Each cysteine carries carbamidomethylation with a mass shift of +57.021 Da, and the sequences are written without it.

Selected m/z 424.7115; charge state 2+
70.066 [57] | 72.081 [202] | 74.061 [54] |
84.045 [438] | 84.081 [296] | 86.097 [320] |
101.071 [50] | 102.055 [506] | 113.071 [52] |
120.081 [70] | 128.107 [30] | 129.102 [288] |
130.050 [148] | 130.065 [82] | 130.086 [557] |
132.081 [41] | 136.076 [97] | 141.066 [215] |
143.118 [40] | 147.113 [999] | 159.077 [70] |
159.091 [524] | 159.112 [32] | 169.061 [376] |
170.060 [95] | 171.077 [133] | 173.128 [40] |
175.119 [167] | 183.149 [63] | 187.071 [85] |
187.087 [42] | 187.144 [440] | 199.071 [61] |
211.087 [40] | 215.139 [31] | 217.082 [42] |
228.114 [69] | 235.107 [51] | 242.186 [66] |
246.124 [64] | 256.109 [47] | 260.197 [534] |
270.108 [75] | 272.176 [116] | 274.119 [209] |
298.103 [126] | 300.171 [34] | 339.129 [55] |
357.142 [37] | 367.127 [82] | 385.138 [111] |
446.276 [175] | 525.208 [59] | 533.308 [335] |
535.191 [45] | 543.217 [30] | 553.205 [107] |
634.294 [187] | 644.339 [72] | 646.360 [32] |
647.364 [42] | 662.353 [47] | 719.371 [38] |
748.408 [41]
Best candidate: EGESWIK, probability 99%
Formula: C38H57N9O13 | Monoisotopic mass: 847.4076 Da | Explained intensity: 68% | Bond coverage: 6 of 6 | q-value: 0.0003 | Observed mass: 847.408 Da
Assigned peaks:
y1 147.11
y2 260.20
y3 446.28
y4 533.31
y5 662.35
y6 719.37
b2 187.07
y1-H2O 129.10
y1-NH3 130.09
y2-H2O 242.19
y5-H2O 644.34
b2-H2O 169.06
b3-H2O 298.10
b4-H2O 385.14
a1 102.06
a2 159.08
ES-H2O internal 199.07
ES internal 217.08
SW-CO internal 246.12
SW-H2O internal 256.11
WI-CO internal 272.18
SW internal 274.12
WI internal 300.17
imm E-H2O 84.05
imm K-NH3 84.08
imm L/I 86.10
imm W 159.09

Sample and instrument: Species sampled: Segatella baroniae B14. Sample conditions: strain: B14; material: cells; medium: M2-B. Peptides were generated by digestion with trypsin. Acquired on Q Exactive HF with HCD.